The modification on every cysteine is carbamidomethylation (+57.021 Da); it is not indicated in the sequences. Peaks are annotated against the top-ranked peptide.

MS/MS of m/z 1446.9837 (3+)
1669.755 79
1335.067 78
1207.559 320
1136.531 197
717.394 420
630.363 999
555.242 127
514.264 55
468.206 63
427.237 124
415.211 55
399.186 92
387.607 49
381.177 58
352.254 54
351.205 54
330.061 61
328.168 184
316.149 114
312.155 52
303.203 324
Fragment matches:
630.363  y6
717.394  y7
303.203  y3
1207.559  y11
1136.531  y10
328.168  int. PMV
427.237  int. PMVV
316.149  int. SID
1669.755  y15
415.211  b4
Rank 1: VSIDTSSLQYENDDLMRPDFNNDDYAIACCVSPMVVGK
P(correct): 0.60
Neutral mass: 4337.929 Da

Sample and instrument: Protein digestion was performed with trypsin.